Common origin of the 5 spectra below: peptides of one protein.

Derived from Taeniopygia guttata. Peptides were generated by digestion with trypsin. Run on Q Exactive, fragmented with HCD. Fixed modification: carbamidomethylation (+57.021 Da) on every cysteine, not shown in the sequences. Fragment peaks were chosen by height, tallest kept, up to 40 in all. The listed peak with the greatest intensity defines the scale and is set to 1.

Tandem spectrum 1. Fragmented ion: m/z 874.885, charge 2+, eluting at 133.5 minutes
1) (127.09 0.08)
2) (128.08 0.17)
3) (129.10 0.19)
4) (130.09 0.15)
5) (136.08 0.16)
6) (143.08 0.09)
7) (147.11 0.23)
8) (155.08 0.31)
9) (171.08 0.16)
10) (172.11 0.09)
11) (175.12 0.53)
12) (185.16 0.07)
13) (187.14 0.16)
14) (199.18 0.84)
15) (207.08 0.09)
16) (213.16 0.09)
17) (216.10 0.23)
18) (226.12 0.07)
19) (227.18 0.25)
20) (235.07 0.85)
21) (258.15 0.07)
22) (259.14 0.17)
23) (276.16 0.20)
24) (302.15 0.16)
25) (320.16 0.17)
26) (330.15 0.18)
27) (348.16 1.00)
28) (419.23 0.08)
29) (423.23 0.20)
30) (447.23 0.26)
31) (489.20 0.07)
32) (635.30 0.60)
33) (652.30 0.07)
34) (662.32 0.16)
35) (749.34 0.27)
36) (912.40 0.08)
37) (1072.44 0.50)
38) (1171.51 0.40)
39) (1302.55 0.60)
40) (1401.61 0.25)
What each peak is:
y1: 147.11
y3: 423.23
y5: 635.30
y6: 749.34
y7: 912.40
y8: 1072.44
y9: 1171.51
y10: 1302.55
y11: 1401.61
b2: 235.07
b3: 348.16
b4: 447.23
y1-H2O: 129.10
y1-NH3: 130.09
y2-H2O: 258.15
b2-CH4SO: 171.08
b3-H2O: 330.15
a2: 207.08
a3: 320.16
a4: 419.23
internal-LV-CO: 185.16
internal-LV: 213.16
internal-PDFE: 489.20
imm Y: 136.08
Likeliest peptide: M[+15.9949]SLVMVCYNPDFEK [0.99]

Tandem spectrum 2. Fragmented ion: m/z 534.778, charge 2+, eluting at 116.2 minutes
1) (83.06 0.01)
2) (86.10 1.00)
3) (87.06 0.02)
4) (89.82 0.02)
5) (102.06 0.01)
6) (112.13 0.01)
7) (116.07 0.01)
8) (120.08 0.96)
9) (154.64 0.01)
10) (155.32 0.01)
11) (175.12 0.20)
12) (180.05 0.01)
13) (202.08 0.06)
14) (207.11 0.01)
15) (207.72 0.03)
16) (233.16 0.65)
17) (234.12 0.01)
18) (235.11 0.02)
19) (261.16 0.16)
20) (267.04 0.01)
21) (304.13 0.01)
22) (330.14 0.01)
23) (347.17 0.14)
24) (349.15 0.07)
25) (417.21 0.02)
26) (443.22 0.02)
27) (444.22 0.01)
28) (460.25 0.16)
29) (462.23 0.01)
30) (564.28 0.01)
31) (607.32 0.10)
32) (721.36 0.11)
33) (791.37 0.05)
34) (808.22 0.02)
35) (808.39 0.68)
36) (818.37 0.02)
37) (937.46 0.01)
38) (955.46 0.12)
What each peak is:
y1: 175.12
y3: 347.17
y4: 460.25
y5: 607.32
y6: 721.36
y7: 808.39
y8: 955.46
b2: 261.16
b4: 462.23
y3-NH3: 330.14
y4-NH3: 443.22
y7-NH3: 791.37
y8-H2O: 937.46
b4-H2O: 444.22
a2: 233.16
internal-SN: 202.08
internal-FS-CO: 207.11
internal-FS: 235.11
internal-FSN: 349.15
imm L/I: 86.10
imm N: 87.06
imm F: 120.08
Likeliest peptide: LFSNFLGDR [0.99]

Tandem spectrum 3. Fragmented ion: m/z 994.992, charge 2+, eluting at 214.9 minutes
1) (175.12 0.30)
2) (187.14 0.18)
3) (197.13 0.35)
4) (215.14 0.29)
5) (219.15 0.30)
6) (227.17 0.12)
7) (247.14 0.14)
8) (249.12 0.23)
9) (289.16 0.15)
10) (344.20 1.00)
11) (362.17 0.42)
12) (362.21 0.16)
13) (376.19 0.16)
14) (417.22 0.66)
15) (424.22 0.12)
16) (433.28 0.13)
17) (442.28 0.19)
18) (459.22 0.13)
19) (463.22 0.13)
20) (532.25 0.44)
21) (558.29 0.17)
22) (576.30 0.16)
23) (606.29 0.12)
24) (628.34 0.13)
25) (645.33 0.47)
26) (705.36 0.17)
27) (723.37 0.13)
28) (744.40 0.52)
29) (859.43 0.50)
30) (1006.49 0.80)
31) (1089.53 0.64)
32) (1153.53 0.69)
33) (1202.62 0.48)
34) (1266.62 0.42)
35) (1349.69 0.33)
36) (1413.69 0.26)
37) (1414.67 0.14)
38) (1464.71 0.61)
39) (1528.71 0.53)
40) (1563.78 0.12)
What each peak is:
y1: 175.12
y2: 289.16
y3: 417.22
y4: 532.25
y5: 645.33
y6: 744.40
y7: 859.43
y8: 1006.49
y9: 1153.53
y10: 1266.62
y11: 1413.69
y12: 1528.71
b2: 215.14
b3: 362.21
b5: 576.30
b6: 723.37
y9-CH4SO: 1089.53
y10-CH4SO: 1202.62
y11-CH4SO: 1349.69
y12-CH4SO: 1464.71
y13-CH4SO: 1563.78
b2-H2O: 197.13
b3-H2O: 344.20
b5-H2O: 558.29
b6-H2O: 705.36
a2: 187.14
internal-FV-CO: 219.15
internal-FV: 247.14
internal-TF: 249.12
internal-DFL: 376.19
internal-TFVD: 463.22
Likeliest peptide: LTFVDFLM[+15.9949]FDVLDQNR [0.99]

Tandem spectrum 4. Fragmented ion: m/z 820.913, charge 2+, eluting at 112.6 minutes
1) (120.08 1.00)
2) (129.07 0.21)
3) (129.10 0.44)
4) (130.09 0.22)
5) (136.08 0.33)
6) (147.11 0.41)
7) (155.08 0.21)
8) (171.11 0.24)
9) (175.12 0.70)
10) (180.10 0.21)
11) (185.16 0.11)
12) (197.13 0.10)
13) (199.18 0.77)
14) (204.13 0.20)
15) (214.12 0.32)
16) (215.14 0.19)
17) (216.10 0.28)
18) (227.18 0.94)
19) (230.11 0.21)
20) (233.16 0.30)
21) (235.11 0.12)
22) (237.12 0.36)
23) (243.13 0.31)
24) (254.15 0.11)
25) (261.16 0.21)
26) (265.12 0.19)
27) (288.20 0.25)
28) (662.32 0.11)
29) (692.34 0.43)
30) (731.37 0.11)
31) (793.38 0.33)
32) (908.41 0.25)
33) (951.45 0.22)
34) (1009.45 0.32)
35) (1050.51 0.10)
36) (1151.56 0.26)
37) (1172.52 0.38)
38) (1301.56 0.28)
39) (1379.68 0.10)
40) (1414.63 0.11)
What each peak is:
y1: 175.12
y6: 793.38
y7: 908.41
y8: 1009.45
y9: 1172.52
y10: 1301.56
b2: 227.18
a2: 199.18
internal-LE-CO: 215.14
internal-YT-CO: 237.12
internal-LE: 243.13
internal-YT: 265.12
imm Y: 136.08
Likeliest peptide: LLLEYTDTPYQER [0.99]

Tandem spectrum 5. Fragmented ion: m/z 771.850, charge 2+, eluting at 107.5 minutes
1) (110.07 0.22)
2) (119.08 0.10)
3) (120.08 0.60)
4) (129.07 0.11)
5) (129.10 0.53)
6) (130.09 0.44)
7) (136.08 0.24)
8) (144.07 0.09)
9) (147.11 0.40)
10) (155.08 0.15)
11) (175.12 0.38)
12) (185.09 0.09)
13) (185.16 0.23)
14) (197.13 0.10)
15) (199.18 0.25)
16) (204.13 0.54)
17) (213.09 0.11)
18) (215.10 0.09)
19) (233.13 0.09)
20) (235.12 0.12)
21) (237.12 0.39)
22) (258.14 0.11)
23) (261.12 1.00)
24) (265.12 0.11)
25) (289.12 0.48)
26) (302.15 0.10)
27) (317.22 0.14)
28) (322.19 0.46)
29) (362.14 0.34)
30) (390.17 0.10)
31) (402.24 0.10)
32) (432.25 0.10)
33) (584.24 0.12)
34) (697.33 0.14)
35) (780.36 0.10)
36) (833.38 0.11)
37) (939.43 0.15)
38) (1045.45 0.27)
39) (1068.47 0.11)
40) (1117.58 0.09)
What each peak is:
y1: 175.12
y2: 322.19
y4: 584.24
y5: 697.33
y7: 939.43
y8: 1068.47
b2: 215.10
b3: 362.14
internal-M[+15.9949]LE: 390.17
imm F: 120.08
Likeliest peptide: VDM[+15.9949]LENQIM[+15.9949]DFR [0.99]

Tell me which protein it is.
Glutathione S-transferase (LOC115490595, A0A674HNZ9).

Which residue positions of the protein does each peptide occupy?
LLLEYTDTPYQER (130-142), VDMLENQIMDFR (208-219), MSLVMVCYNPDFEK (220-233), LFSNFLGDR (248-256), LTFVDFLMFDVLDQNR (264-279).

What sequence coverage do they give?
A total of 64 of 331 residues (19%).